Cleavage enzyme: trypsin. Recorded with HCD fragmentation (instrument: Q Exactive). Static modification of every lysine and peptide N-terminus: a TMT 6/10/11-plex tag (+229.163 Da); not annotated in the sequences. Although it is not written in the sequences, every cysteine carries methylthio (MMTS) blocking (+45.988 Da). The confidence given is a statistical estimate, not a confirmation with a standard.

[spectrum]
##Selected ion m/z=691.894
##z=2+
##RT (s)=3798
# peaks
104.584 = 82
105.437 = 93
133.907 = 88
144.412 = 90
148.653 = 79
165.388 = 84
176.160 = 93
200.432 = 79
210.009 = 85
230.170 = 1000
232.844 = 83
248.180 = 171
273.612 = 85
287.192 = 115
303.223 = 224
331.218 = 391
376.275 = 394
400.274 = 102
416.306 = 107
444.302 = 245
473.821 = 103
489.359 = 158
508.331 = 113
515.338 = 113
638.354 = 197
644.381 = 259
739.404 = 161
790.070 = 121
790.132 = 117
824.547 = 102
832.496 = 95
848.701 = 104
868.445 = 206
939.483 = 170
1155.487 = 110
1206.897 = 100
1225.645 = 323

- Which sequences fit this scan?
  TLAETCIK (99%)

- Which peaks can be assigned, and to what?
  y1 376.275, y2 489.359, y3 638.354, y4 739.404, y5 868.445, y6 939.483, b1 331.218, b2 444.302, b3 515.338, b4 644.381, a1 303.223, a2 416.306, cleaved tag 230.170

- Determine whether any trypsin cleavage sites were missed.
  None were missed.